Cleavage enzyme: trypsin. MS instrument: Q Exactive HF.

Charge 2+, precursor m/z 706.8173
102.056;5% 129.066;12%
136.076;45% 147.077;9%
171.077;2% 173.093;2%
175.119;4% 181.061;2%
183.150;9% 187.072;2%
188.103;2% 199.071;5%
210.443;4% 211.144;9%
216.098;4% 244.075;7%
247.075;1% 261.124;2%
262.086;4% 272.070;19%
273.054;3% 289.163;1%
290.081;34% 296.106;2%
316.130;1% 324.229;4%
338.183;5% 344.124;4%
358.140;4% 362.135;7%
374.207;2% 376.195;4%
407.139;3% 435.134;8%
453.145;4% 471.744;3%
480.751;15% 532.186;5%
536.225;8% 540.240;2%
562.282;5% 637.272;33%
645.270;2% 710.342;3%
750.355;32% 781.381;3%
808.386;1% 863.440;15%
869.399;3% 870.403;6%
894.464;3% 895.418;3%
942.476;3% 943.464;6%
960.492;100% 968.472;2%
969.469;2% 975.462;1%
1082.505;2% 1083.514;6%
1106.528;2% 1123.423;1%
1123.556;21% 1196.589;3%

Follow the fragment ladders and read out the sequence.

The precursor's neutral mass is 1411.620 Da, given m/z 706.8173 and charge 2+.

y series from the C-terminal end, starting value H2O + H+ (19.018):
y1 175.119: +156.101 = R
y2 289.163: +114.044 = N
y3 376.195: +87.032 = S
y4 536.225: +160.030 = C(+57.02)
y5 637.272: +101.047 = T
y6 750.355: +113.083 = L/I
y7 863.440: +113.085 = L/I
y8 960.492: +97.052 = P
y9 1123.556: +163.064 = Y
Beyond the last y ion, up to the whole peptide (MH+): 289.07 = a mass that would fit C(+57.02) + E

The b ladder begins at 1.007 (a proton) and is read from the N-terminus:
b2 290.081: +289.074 = a mass that would fit C(+57.02) + E
b3 453.145: +163.064 = Y

Sequence with mass gaps: <289.074>YPLLTC[Carbamidomethyl]SNR. I and L are not distinguished.

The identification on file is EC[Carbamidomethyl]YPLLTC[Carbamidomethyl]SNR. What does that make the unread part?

EC[Carbamidomethyl] accounts for the 289.074 gap (calc. 289.073).
Its calculated mass is 1411.622 Da, and the precursor gives 1411.620.

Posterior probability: 0.99
Fragment assignments: {"175.119": "y1", "289.163": "y2", "376.195": "y3", "536.225": "y4", "637.272": "y5", "750.355": "y6", "863.440": "y7", "960.492": "y8", "480.751": "y8 2+", "1123.556": "y9", "562.282": "y9 2+", "290.081": "b2", "453.145": "b3", "942.476": "y8-H2O", "943.464": "y8-NH3", "471.744": "y8-H2O 2+", "1106.528": "y9-NH3", "272.070": "b2-H2O", "435.134": "b3-H2O", "532.186": "b4-H2O", "645.270": "b5-H2O", "102.056": "a1", "262.086": "a2", "183.150": "internal PL-CO", "211.144": "internal PL", "261.124": "internal YP", "324.229": "internal PLL", "374.207": "internal YPL", "136.076": "immonium Y"}